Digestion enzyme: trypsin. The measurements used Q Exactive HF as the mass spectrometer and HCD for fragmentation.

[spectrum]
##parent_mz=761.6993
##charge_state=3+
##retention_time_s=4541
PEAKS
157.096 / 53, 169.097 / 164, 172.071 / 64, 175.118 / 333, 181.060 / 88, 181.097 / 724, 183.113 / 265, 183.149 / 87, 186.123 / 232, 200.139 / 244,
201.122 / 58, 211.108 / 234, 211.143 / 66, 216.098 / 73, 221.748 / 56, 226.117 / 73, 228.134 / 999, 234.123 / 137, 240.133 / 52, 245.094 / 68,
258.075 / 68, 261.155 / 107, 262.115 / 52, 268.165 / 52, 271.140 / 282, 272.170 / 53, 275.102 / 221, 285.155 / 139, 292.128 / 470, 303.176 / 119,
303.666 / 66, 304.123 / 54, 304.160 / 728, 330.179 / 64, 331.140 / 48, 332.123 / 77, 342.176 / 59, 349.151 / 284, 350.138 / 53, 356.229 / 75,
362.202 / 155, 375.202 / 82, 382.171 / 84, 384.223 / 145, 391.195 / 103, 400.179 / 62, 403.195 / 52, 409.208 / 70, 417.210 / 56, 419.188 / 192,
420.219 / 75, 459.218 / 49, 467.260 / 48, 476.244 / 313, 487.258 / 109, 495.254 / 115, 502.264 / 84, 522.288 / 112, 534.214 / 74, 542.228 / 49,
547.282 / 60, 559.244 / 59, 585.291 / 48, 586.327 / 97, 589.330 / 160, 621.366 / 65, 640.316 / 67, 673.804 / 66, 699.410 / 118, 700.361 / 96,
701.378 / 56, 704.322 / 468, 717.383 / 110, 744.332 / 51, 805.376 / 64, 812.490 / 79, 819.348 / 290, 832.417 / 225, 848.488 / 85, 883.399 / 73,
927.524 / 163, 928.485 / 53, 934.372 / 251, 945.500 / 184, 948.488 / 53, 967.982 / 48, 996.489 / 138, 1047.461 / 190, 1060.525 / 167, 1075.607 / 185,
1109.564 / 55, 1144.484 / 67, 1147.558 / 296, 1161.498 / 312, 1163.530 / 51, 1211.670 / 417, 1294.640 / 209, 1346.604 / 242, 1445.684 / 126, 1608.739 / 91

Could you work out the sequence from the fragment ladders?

The uncharged mass of the precursor at m/z 761.6993 (3+) is 2282.076 Da.

With water plus a proton (19.018) as the starting point, the y ladder from the C-terminus reads:
y1 175.118: +156.100 = R
y2 304.160: +129.042 = E
y3 419.188: +115.028 = D
y4 534.214: +115.026 = D
y6 704.322: +170.108 = a gap consistent with A + V, or G + L/I
y7 819.348: +115.026 = D
y8 934.372: +115.024 = D
y9 1047.461: +113.089 = L/I
y10 1161.498: +114.037 = N
y11 1346.604: +185.106 = K(+57.02)
y12 1445.684: +99.080 = V
y13 1608.739: +163.055 = Y
Last y ion to whole peptide (MH+): 674.34 = a stretch of undetermined residues

The b series goes from the N-terminus, and its starting value is a proton (1.007):
b2 292.128: +291.121 = a gap consistent with Q + Y
b3 349.151: +57.023 = G

Joining the ladders at b 349.151 and y 1608.739: 326.20 = a stretch of undetermined residues

Combined: [gap 291.121]G[gap 326.20]YVK[+57.0215]NLDD[gap 170.108]DDER. These steps give only the mass of each gap. I and L are not distinguished.

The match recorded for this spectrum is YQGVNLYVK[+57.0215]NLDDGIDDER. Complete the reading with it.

Gap 291.121 -> YQ (291.122)
Gap 326.20 -> VNL (326.195)
Gap 170.108 -> GI (170.106)
Peptide mass: 2282.082 Da (calculated).

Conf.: fairly confident
Fragment ions:
175.118 y1+
271.140 internal GVN
275.102 b2-NH3+
285.155 internal QGV
292.128 b2+
304.160 y2+
331.140 b3-H2O+
332.123 b3-NH3+
349.151 b3+
384.223 internal GVNL
391.195 internal NLY
419.188 y3+
534.214 y4+
673.804 y11++
704.322 y6+
819.348 y7+
934.372 y8+
967.982 y16++
996.489 y17++
1047.461 y9+
1060.525 y18++
1144.484 y10-NH3+
1161.498 y10+
1346.604 y11+
1445.684 y12+
1608.739 y13+